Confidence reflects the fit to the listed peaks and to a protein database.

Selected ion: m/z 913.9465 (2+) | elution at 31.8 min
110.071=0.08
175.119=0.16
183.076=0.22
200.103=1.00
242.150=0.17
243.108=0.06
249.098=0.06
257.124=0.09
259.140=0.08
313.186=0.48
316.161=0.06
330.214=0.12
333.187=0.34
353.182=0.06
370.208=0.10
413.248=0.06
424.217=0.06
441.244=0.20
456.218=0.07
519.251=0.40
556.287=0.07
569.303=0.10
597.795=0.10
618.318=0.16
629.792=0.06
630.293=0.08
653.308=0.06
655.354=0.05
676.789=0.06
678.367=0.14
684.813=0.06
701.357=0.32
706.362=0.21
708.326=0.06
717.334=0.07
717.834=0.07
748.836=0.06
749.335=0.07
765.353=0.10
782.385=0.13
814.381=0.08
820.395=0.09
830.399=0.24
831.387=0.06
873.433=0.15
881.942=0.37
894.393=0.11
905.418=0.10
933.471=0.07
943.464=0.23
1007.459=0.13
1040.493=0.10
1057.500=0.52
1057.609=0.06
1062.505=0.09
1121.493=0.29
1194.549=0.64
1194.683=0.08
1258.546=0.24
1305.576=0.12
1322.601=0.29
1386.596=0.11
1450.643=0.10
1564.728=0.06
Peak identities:
| m/z | ion |
|---|---|
| 175.119 | y1 |
| 333.187 | y3 |
| 519.251 | y5 |
| 618.318 | y6 |
| 765.353 | y7 |
| 894.393 | y8 |
| 629.792 | y11^2 |
| 200.103 | b2 |
| 313.186 | b3 |
| 441.244 | b4 |
| 569.303 | b5 |
| 706.362 | b6 |
| 259.140 | y2-17 |
| 316.161 | y3-17 |
| 701.357 | y7-64 |
| 830.399 | y8-64 |
| 597.795 | y11-64^2 |
| 684.813 | y12-18^2 |
| 749.335 | y13-17^2 |
| 183.076 | b2-17 |
| 424.217 | b4-17 |
| 413.248 | a4 |
| 678.367 | a6 |
| 881.942 | parent-64^2 |
| 242.150 | internal QL |
| 257.124 | internal QQ |
| 370.208 | internal QLQ |
| 110.071 | Imm-H |
| 630.293 | y11^2+i |
Proposed peptide: AQLQQHNLEM[+15.9949]VGEGTR (prob. 99%)
Modified residues: oxidation on M10
Calculated monoisotopic mass: 1825.8741 Da
Precursor error: +2.4 ppm
Share of listed intensity explained: 55%
Bonds covered: 11 of 15
Protein: Upstream stimulatory factor 2 (USF2, Q15853)

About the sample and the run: This one is from Homo sapiens. The sample: clinical group: histologically normal; time: adult; material: CD8+ T cells; extract: basic reversed-phase peptide fractionation; method: basic reversed-phase fractionation, LTQ Orbitrap Elite; fraction: 02. The proteins were cleaved with trypsin. MS/MS fragmentation: HCD.